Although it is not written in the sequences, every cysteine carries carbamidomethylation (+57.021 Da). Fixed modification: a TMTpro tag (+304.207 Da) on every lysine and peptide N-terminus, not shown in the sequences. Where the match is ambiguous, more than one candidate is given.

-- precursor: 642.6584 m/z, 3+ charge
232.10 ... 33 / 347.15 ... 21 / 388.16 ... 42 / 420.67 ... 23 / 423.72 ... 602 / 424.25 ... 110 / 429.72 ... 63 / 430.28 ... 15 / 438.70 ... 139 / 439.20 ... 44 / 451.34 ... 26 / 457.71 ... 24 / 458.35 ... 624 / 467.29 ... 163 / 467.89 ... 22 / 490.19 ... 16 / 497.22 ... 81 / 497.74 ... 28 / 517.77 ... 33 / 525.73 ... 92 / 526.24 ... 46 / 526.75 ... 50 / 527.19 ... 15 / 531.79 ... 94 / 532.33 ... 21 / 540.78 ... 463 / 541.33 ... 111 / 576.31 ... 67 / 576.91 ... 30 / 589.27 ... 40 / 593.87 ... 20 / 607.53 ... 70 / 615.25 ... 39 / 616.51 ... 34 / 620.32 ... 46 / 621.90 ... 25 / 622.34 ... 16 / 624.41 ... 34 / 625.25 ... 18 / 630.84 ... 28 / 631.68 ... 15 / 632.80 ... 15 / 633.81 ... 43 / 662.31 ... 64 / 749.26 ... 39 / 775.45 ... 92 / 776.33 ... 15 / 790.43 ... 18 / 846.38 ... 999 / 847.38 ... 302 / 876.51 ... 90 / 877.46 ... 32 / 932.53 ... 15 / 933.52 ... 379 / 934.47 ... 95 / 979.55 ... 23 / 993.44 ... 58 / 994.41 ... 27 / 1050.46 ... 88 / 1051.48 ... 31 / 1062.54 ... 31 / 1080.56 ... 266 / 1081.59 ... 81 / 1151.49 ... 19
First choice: VEELTGFPECLDGR
Confidence: secure, 99%
Modified residues: only the fixed ones | Chemical formula: C77[13C]7H133N19[15N]2O28S | Theoretical neutral mass: 1924.9525 Da | Mass error: +0.4 ppm | Cleavages seen: 9 of 13 | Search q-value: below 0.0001 | Protein match: Bifunctional purine biosynthesis protein PurH (purH, A0A291QEP5) | Location: 57-70 | Organism: Streptomyces formicae | Observed mass: 1924.953 Da | Order not fixed by the main ion series: V1-E3, C10-L11, G13-R14
What each peak is: 232.10: y2 | 347.15: y3 | 423.72: y7^2 | 438.70: b5^2 | 467.29: b6^2 | 497.22: y8^2 | 525.73: y9^2 | 531.79: b7-H2O^2 | 540.78: b7^2 | 576.31: y10^2 | 589.27: b8^2 | 620.32: y5 | 662.31: b3 | 749.26: y6 | 775.45: b4 | 776.33: b4 isotope | 846.38: y7 | 847.38: y7 isotope | 876.51: b5 | 877.46: b5 isotope | 933.52: b6 | 934.47: b6 isotope | 993.44: y8 | 994.41: y8 isotope | 1050.46: y9 | 1051.48: y9 isotope | 1062.54: b7-H2O | 1080.56: b7 | 1081.59: b7 isotope | 1151.49: y10

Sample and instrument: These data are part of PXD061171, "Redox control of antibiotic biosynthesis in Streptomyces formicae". Sample: Streptomyces formicae. Peptides were generated by digestion with trypsin. The spectra come from Orbitrap Eclipse, and fragmentation was by CID. Fragment tolerance: 0.5 m/z.